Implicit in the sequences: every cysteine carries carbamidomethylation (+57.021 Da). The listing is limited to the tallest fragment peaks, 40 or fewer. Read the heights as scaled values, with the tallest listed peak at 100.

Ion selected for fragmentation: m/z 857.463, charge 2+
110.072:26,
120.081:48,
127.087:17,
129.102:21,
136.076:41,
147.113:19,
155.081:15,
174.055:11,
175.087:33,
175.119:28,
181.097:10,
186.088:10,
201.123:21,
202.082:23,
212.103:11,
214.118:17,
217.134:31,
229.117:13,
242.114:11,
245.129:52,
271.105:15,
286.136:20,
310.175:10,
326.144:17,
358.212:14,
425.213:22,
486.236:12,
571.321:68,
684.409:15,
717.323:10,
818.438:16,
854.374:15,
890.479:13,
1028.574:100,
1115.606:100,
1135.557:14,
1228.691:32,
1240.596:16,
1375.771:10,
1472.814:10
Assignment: GPSPFISPLSGSTPTLR (0.99)
Molecular formula: C77H124N20O24
Theoretical neutral mass: 1712.9097 Da
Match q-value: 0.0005
Observed mass: 1712.911 Da
Order not fixed by the main ion series: G1-P2, P8-L9, S10-L16
Fragment assignments: y1 = 175.119, y8 = 818.438, y10 = 1028.574, y11 = 1115.606, y12 = 1228.691, y13 = 1375.771, y14 = 1472.814, b2 = 155.081, b3 = 242.114, b5 = 486.236, a2 = 127.087, a3 = 214.118, internal IS = 201.123, internal PF-CO = 217.134, internal PF = 245.129, internal PFI = 358.212, F immonium = 120.081

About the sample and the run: The study's record names Spodoptera frugiperda and Trichoplusia ni. Recorded for this sample: strain: Sf21; material: cells; extract: tryptic peptides, high pH reversed-phase prefractionated; method: MaxQuant Andromeda peak list, HCD FTMS. Enzyme: trypsin. Peaks come from MaxQuant's processed lists, in which most multiply charged fragments are given as 1+.